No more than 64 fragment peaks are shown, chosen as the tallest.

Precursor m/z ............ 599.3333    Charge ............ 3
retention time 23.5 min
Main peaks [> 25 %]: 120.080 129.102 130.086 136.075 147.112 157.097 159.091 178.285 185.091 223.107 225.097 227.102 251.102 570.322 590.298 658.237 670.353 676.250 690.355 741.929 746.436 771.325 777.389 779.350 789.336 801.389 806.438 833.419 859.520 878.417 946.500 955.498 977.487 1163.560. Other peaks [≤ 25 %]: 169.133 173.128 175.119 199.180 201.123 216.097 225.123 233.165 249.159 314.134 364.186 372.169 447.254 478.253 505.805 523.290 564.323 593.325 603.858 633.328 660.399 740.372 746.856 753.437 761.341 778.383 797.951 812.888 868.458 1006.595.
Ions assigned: 147.112 = y1 +K, 746.436 = y6, 859.520 = y7 +I, 1006.595 = y8 +F, 603.858 = y10++ +SL, 660.399 = y11++ +L, 741.929 = y12++ +Y, 570.322 = y14+++ +PE, 185.091 = b2 +SP, 314.134 = b3 +E, 129.102 = y1-H2O, 130.086 = y1-NH3, 157.097 = a2, 593.325 = precursor-H2O+++, 364.186 = YLS internal, 120.080 = immonium F, 136.075 = immonium Y
Possible sequences:
1) SPEYLSLFIDDKLKK (prob. 99%)
Precursor mass error: +0.7 ppm
Matched intensity: 29%
Bonds covered: 9 of 14
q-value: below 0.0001
Observed mass: 1794.978 Da
Order taken from the database: S6-L7, D10-K14

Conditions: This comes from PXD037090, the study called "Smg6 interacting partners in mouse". Source species: Mus musculus. Recorded for this sample: material: chromatoid body from testis; genotype: Smg6 germ-cell conditional knockout (Ngn3-Cre); extract: DDX4 immunoprecipitation (chromatoid body isolation). The sample was digested using trypsin. Instrument: LTQ Orbitrap Elite, HCD.